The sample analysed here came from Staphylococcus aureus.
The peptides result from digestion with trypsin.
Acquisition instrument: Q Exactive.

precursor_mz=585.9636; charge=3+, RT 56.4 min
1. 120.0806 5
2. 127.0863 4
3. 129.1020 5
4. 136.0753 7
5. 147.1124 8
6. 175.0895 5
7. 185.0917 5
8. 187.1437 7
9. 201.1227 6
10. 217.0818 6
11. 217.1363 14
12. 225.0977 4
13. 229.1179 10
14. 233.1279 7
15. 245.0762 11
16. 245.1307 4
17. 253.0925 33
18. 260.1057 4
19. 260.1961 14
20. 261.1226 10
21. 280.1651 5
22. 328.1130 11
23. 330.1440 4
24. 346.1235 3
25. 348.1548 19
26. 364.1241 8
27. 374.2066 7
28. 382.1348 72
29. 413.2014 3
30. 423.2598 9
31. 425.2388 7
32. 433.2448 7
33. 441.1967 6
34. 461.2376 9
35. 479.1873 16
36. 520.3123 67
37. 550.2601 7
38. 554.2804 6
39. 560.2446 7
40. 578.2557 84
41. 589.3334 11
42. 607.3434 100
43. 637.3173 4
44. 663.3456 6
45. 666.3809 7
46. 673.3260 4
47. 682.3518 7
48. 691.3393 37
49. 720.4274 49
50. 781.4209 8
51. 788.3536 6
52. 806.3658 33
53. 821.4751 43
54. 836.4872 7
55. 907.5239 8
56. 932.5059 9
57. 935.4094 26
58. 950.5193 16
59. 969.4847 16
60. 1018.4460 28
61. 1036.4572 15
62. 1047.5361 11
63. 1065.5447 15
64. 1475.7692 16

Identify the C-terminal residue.
That is lysine (K).

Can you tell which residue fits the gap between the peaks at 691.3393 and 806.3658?
The peaks are 115.0265 apart, matching aspartate (D) with residue mass 115.0269.

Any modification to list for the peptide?
Modifications to report: none.

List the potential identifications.
DHEPVLDETISPYLK
ID confidence: 98%

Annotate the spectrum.
- y1, 147.1124
- y2, 260.1961
- y3, 423.2598
- y4, 520.3123
- y5, 607.3434
- y6, 720.4274
- y7, 821.4751
- y8, 950.5193
- y9, 1065.5447
- b2, 253.0925
- b3, 382.1348
- b4, 479.1873
- b5, 578.2557
- b6, 691.3393
- b7, 806.3658
- b8, 935.4094
- b9, 1036.4572
- y1-H2O, 129.1020
- y5-H2O, 589.3334
- y8-H2O, 932.5059
- y9-H2O, 1047.5361
- b3-H2O, 364.1241
- b5-H2O, 560.2446
- b6-H2O, 673.3260
- b7-H2O, 788.3536
- b9-H2O, 1018.4460
- a2, 225.0977
- a5, 550.2601
- a6, 663.3456
- int(SP), 185.0917
- int(IS), 201.1227
- int(DE-CO), 217.0818
- int(LD), 229.1179
- int(PY-CO), 233.1279
- int(DE), 245.0762
- int(PY), 261.1226
- int(DET-H2O), 328.1130
- int(SPY-H2O), 330.1440
- int(DET), 346.1235
- int(SPY), 348.1548
- int(PYL), 374.2066
- int(PVLD), 425.2388
- int(ISPY), 461.2376
- int(PVLDE), 554.2804
- imm Y, 136.0753

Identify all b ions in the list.
b2, b3, b4, b5, b6, b7, b8 and b9.

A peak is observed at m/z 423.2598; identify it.
Peak at m/z 423.2598, assigned y3: the last 3 residues (YLK), charge 1+.

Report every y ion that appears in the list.
y1, y2, y3, y4, y5, y6, y7, y8 and y9.

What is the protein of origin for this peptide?
Transcription antitermination protein NusB (nusB, P65577), residues 54 to 68.